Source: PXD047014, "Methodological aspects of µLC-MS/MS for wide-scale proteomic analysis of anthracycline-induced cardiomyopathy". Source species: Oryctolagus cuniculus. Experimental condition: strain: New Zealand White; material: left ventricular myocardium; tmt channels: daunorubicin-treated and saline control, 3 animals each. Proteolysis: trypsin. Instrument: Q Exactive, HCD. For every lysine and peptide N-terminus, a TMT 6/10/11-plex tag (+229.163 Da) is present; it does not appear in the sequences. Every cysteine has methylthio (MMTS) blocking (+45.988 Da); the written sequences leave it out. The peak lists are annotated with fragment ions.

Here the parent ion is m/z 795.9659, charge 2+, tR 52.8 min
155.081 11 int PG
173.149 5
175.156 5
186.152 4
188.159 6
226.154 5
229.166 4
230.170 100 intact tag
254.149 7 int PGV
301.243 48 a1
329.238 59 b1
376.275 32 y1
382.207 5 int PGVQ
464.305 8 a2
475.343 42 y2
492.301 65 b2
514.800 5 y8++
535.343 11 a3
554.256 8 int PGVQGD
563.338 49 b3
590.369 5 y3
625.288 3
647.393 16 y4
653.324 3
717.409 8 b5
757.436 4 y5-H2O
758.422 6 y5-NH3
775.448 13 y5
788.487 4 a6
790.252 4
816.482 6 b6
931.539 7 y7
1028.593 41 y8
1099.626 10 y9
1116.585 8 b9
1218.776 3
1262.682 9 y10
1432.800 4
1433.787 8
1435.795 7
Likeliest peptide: VYAPGVQGDVK [99%]
Modified residues: only the fixed ones; Calculated mass: 1589.9183 Da; Error: -0.7 ppm; Explained intensity: 91%; Cleavages seen: 10 of 10; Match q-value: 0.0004; Observed mass: 1589.917 Da; Order not shown by the fragments: none